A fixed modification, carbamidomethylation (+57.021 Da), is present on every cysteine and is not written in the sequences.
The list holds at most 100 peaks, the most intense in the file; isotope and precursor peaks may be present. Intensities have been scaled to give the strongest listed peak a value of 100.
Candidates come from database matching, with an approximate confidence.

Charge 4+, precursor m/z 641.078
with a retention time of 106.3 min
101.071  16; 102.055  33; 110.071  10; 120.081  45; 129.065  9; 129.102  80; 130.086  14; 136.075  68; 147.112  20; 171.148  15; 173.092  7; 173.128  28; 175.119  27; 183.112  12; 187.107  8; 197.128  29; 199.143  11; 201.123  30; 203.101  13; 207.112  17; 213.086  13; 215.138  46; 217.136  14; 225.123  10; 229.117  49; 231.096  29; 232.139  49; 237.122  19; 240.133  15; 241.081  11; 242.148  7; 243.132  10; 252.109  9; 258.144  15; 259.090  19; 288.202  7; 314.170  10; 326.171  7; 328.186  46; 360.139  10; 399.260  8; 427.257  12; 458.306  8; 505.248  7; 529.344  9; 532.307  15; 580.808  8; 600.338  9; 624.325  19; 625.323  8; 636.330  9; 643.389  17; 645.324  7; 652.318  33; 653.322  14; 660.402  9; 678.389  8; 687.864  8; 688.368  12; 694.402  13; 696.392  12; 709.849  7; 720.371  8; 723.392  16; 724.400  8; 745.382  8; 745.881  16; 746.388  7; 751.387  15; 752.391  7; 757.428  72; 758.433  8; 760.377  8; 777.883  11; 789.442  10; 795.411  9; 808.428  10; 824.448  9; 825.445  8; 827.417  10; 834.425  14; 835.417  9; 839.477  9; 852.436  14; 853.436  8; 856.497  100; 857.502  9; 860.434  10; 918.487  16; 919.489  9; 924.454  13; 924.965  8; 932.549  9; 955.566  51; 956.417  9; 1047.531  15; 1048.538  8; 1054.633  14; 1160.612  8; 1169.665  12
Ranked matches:
1. ELTEKLQAETEELEEEKSGLQK - 99%
PTMs: none; Intensity explained: 25%; Backbone bonds with an ion: 12 of 21; From protein: Fos-related antigen 2 (FOSL2, P15408); Protein positions: 147-168; Protein's organism: Homo sapiens
Peak assignments: 101.071 [imm Q], 102.055 [a1], 129.102 [y1-H2O], 130.086 [y1-NH3], 147.112 [y1], 215.138 [a2], 225.123 [b2-H2O], 243.132 [b2], 258.144 [y2-NH3], 326.171 [b3-H2O], 360.139 [ETE internal], 532.307 [y5], 580.808 [y10 2+], 636.330 [y11-H2O 2+], 645.324 [y11 2+], 660.402 [y6], 696.392 [b6-H2O], 709.849 [y12 2+], 760.377 [y13 2+], 789.442 [y7], 824.448 [b7-H2O], 825.445 [b7-H2O 13C], 918.487 [y8], 919.489 [y8 13C], 924.454 [y16 2+], 1047.531 [y9], 1048.538 [y9 13C], 1160.612 [y10]

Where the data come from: organism=Homo sapiens. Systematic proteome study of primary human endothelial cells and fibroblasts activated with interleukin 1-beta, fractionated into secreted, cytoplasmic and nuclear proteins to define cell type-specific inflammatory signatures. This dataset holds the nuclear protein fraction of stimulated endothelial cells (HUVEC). Sample details: strain: HUVEC (primary human umbilical vein endothelial cells); material: endothelial cells; treatment: interleukin 1-beta; extract: nuclear protein fraction; method: label-free DDA, Q Exactive. Proteolytic enzyme: trypsin. Fragmentation technique: HCD.